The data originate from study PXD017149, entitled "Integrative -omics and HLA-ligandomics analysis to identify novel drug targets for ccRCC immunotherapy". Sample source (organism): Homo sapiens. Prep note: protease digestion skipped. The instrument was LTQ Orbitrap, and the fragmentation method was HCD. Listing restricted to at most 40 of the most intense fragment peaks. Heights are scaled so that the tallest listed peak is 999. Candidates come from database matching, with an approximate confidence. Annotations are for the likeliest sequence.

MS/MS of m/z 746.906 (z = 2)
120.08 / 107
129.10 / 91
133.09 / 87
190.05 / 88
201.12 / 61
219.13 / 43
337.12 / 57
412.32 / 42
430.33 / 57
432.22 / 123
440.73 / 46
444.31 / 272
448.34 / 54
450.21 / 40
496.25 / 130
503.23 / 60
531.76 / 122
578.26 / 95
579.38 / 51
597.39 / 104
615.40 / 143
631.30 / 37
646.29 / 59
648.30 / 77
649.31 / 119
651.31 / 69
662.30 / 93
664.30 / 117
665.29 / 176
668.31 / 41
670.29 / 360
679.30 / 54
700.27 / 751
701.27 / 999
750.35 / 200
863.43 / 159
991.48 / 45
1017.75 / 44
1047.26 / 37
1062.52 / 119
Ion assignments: 201.12: y2-H2O; 219.13: y2; 651.31: a6; 679.30: b6; 750.35: b7; 863.43: b8; 991.48: b9; 1062.52: b10
First choice: TPAM(ox)YVAIQAVLSL - probable
Elemental formula: C68H113N15O20S
Calculated monoisotopic mass: 1491.8007 Da
Cleavages seen: 6 of 13
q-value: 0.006
Measured neutral mass: 1491.797 Da
Residues whose order the peaks leave open: T1-V6, V11-L12, S13-L14